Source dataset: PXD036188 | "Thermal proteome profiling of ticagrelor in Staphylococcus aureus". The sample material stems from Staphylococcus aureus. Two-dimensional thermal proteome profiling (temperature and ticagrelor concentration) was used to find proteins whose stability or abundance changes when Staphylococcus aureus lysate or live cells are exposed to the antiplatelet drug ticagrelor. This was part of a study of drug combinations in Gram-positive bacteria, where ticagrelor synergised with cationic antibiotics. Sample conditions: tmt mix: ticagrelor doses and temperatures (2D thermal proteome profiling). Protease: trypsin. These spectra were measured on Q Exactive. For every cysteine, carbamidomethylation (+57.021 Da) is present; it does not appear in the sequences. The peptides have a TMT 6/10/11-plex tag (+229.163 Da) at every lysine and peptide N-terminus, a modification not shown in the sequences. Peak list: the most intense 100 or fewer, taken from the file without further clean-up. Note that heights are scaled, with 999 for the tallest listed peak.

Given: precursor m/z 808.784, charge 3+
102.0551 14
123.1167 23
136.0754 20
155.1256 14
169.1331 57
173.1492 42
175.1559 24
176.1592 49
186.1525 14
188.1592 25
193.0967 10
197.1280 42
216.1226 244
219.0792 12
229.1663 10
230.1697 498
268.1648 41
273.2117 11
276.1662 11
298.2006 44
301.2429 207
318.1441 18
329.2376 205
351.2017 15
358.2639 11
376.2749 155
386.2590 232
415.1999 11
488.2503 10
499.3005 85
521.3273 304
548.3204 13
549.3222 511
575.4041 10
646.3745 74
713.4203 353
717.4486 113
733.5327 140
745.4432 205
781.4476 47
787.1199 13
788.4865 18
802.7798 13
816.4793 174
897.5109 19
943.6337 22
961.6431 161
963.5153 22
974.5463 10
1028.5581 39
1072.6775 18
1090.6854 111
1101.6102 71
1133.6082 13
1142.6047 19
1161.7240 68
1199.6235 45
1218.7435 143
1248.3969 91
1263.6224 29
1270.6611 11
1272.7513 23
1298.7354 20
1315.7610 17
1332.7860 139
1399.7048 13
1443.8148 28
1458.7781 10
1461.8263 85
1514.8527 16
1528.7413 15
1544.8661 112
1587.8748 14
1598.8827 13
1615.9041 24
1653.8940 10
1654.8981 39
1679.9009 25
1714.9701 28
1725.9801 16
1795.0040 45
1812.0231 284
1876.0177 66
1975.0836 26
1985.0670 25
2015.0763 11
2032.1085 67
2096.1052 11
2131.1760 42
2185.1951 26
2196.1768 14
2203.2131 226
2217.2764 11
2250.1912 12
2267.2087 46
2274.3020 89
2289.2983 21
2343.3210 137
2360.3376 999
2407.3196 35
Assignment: VGYPVAM[Oxidation]ENGAEEVKK [very high, 99%]
Calculated monoisotopic mass: 2423.3339 Da
Explained intensity: 60%
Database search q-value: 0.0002
Peaks accounted for: 102.0551 -> immonium E; 136.0754 -> immonium Y; 169.1331 -> internal PV-CO; 197.1280 -> internal PV; 219.0792 -> internal AM[Oxidation]; 230.1697 -> intact tag; 268.1648 -> internal PVA; 301.2429 -> a1+; 318.1441 -> internal GYP; 329.2376 -> b1+; 358.2639 -> a2+; 376.2749 -> y1+; 386.2590 -> b2+; 415.1999 -> internal PVAM[Oxidation]; 521.3273 -> a3+; 549.3222 -> b3+; 646.3745 -> b4+; 717.4486 -> a5+; 733.5327 -> y2+; 745.4432 -> b5+; 788.4865 -> a6+; 802.7798 -> precursor-H2O+++; 816.4793 -> b6+; 943.6337 -> y4-H2O+; 961.6431 -> y4+; 963.5153 -> b7+; 1028.5581 -> b8-CH4SO+; 1072.6775 -> y5-H2O+; 1090.6854 -> y5+; 1142.6047 -> b9-CH4SO+; 1161.7240 -> y6+; 1199.6235 -> b10-CH4SO+; 1218.7435 -> y7+; 1263.6224 -> b10+; 1270.6611 -> b11-CH4SO+; 1315.7610 -> y8-NH3+; 1332.7860 -> y8+; 1399.7048 -> b12-CH4SO+; 1443.8148 -> y9-H2O+; 1461.8263 -> y9+; 1528.7413 -> b13-CH4SO+; 1544.8661 -> y10-CH4SO+; 1615.9041 -> y11-CH4SO+; 1679.9009 -> y11+; 1714.9701 -> y12-CH4SO+; 1812.0231 -> y13-CH4SO+; 1876.0177 -> y13+; 1975.0836 -> y14-CH4SO+; 1985.0670 -> b15-CH4SO+; 2032.1085 -> y15-CH4SO+; 2096.1052 -> y15+